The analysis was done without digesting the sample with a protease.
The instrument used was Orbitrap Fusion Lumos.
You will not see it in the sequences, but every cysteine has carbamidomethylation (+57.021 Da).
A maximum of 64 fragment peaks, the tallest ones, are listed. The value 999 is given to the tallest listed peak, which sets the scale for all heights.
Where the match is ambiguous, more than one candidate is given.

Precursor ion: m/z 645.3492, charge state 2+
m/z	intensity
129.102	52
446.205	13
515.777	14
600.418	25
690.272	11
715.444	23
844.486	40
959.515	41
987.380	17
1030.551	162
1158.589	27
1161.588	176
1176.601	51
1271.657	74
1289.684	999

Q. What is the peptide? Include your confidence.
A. KMADEDALRKI (very high)

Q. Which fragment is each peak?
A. b4 at 446.205, y9(2+) at 515.777, y5 at 600.418, b6 at 690.272, y6 at 715.444, y7 at 844.486, y8 at 959.515, y9 at 1030.551, b10 at 1158.589, y10 at 1161.588, p at 1289.684

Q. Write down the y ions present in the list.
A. y5, y6, y7, y8, y9 and y10.